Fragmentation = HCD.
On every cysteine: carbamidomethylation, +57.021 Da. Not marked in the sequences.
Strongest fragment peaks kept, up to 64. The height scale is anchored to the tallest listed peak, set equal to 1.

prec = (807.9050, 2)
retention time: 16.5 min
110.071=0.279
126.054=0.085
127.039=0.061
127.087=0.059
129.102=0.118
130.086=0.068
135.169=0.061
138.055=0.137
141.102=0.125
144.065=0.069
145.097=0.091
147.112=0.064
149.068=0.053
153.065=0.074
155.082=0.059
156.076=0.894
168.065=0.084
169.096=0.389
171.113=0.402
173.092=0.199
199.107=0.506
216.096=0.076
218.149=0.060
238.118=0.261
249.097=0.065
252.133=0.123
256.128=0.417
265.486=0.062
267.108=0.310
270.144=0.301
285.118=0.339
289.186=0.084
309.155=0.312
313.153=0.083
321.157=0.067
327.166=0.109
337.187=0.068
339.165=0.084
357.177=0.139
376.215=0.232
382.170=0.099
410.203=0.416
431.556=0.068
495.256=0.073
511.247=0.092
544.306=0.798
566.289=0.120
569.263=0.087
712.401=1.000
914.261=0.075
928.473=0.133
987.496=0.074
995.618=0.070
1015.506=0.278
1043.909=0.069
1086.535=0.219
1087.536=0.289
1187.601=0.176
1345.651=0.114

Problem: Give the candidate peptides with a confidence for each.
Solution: TPASATASSEPAPASAAK (prob. 99%)

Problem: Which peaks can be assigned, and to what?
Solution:
m/z 712.40: y8
m/z 544.31: y6
m/z 199.11: b2
m/z 256.13: internal PAS
m/z 410.20: b5-H2O
m/z 171.11: a2
m/z 169.10: internal PA
m/z 270.14: b3
m/z 1087.54: y12 isotope
m/z 1015.51: y11
m/z 238.12: internal PAS-H2O
m/z 376.22: y4
m/z 1086.54: y12
m/z 173.09: internal AT
m/z 1187.60: y13
m/z 357.18: b4
m/z 928.47: y10
m/z 141.10: internal PA-CO
m/z 252.13: b3-H2O
m/z 129.10: y1-H2O
m/z 1345.65: y15
m/z 327.17: internal PASA
m/z 511.25: b6-H2O
m/z 145.10: internal AT-CO
m/z 289.19: y3
m/z 339.17: b4-H2O
m/z 495.26: internal PAPASA
m/z 130.09: y1-NH3
m/z 337.19: internal PAPA
m/z 147.11: y1
m/z 218.15: y2
m/z 155.08: internal AT-H2O